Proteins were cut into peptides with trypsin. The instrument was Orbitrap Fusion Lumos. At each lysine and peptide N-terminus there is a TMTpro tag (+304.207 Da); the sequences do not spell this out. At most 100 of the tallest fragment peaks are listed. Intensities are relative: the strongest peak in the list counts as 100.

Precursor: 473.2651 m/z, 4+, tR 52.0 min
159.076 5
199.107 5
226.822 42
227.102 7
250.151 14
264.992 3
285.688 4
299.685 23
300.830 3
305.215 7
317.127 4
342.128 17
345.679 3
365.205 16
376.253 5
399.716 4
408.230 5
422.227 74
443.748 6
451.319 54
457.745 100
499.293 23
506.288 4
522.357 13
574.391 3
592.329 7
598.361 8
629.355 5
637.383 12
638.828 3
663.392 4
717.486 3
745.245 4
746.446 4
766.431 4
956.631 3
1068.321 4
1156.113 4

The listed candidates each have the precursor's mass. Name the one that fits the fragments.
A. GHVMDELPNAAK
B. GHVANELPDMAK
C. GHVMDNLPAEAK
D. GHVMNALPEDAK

Best fit: D
Matching b and y ions: 7 for A, 6 for B, 7 for C and 11 for D.

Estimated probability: 99%
Peaks accounted for:
451.319: y1
522.357: y2
637.383: y3
766.431: y4
499.293: b2
250.151: b2²⁺
598.361: b3
299.685: b3²⁺
365.205: b4²⁺
422.227: b5²⁺
457.745: b6²⁺
199.107: internal PE-CO
227.102: internal PE
317.127: internal MNA
342.128: internal PED
305.215: whole tag